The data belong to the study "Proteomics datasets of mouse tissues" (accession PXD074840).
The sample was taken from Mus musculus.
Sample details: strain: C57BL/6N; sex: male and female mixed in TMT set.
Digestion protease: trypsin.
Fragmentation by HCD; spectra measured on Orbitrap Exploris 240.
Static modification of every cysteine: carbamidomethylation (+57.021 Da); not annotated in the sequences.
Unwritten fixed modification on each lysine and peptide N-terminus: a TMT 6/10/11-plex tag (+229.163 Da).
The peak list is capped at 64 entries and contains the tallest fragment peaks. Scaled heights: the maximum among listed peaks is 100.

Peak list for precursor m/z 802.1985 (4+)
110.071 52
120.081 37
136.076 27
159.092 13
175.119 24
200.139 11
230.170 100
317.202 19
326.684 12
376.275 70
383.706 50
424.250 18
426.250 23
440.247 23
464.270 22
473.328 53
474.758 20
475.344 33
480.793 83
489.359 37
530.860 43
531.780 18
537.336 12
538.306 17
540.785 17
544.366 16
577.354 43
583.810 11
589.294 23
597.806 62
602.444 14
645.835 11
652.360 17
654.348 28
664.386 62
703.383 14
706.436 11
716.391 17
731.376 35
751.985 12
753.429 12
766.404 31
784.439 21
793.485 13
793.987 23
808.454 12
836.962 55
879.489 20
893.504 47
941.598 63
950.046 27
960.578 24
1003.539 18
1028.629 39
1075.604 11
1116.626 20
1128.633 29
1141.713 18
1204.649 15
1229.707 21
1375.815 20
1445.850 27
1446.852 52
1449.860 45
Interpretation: GHLDNISNNLLIGAINIEN(deam)GKANSVR
Probability correct: 99%
PTMs: deamidation on N19
Calculated mass: 3204.7621 Da
Mass error: +0.9 ppm
Bonds covered: 16 of 25
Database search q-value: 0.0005
Protein: Aconitate hydratase, mitochondrial (Aco2, Q99KI0)
Protein positions: 608-633
Protein's organism: Mus musculus
Order not fixed by the main ion series: G1-H2, S7-N8, A14-I15, N16-I17, G20-V25
Fragment ions:
110.071 52 imm H
120.081 37 unassigned
136.076 27 unassigned
159.092 13 unassigned
175.119 24 y1
200.139 11 unassigned
230.170 100 whole tag
317.202 19 unassigned
326.684 12 b4(2+)
376.275 70 unassigned
383.706 50 b5(2+)
424.250 18 b2
426.250 23 unassigned
440.247 23 b6(2+)
464.270 22 unassigned
473.328 53 unassigned
474.758 20 b7-H2O(2+)
475.344 33 unassigned
480.793 83 y7(2+)
489.359 37 unassigned
530.860 43 unassigned
531.780 18 b8-H2O(2+)
537.336 12 b3
538.306 17 y8(2+)
540.785 17 b8(2+)
544.366 16 unassigned
577.354 43 unassigned
583.810 11 unassigned
589.294 23 b9-NH3(2+)
597.806 62 b9(2+)
602.444 14 unassigned
645.835 11 b10-NH3(2+)
652.360 17 b4
654.348 28 b10(2+)
664.386 62 unassigned
703.383 14 unassigned
706.436 11 unassigned
716.391 17 y11(2+)
731.376 35 unassigned
751.985 12 unassigned
753.429 12 unassigned
766.404 31 b5
784.439 21 unassigned
793.485 13 unassigned
793.987 23 unassigned
808.454 12 y13(2+)
836.962 55 y14(2+)
879.489 20 b6
893.504 47 y15(2+)
941.598 63 unassigned
950.046 27 y16(2+)
960.578 24 y7
1003.539 18 unassigned
1028.629 39 unassigned
1075.604 11 y8
1116.626 20 unassigned
1128.633 29 unassigned
1141.713 18 unassigned
1204.649 15 y9
1229.707 21 unassigned
1375.815 20 unassigned
1445.850 27 unassigned
1446.852 52 unassigned
1449.860 45 unassigned